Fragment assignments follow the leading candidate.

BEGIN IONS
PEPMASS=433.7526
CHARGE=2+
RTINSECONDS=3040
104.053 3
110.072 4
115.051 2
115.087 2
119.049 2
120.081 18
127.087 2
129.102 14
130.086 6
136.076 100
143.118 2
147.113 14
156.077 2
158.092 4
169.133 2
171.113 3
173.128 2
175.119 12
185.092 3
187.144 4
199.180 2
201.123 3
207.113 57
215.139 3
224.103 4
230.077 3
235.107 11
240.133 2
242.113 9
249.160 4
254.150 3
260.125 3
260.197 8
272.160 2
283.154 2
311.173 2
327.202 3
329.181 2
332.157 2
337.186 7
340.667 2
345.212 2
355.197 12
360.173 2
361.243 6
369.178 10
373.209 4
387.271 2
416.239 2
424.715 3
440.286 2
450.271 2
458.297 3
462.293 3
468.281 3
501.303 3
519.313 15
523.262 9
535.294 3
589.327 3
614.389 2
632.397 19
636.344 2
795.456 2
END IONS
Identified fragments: 147.113 -> y1, 260.197 -> y2, 361.243 -> y3, 462.293 -> y4, 519.313 -> y5, 632.397 -> y6, 795.456 -> y7, 235.107 -> b2, 129.102 -> y1-H2O, 130.086 -> y1-NH3, 501.303 -> y5-H2O, 614.389 -> y6-H2O, 207.113 -> a2, 143.118 -> internal-LG-CO, 171.113 -> internal-LG, 187.144 -> internal-TI-CO, 215.139 -> internal-TI, 242.113 -> internal-GTT-H2O, 254.150 -> internal-LGT-H2O, 260.125 -> internal-GTT, 272.160 -> internal-LGT, 373.209 -> internal-LGTT, 136.076 -> imm. Y
Sequence: AYLGTTIK
Estimated probability: 0.99
Close rivals: none
Modifications: none
Elemental formula: C40H67N9O12
Calculated monoisotopic mass: 865.4909 Da
Precursor error: -0.3 ppm
Explained intensity: 65%
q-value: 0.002
Protein match: Heat shock 70 kDa protein 3 (HSP70-3, O65719)
Species: Arabidopsis thaliana
Neutral mass: 865.491 Da

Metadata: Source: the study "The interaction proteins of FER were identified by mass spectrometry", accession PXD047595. The analysed material came from Arabidopsis thaliana. Sample details: genotype: FER-GFP transgenic; treatment: FER-GFP pull-down. Proteins were proteolysed with trypsin. Fragmentation was carried out by HCD, with Q Exactive Plus as the instrument.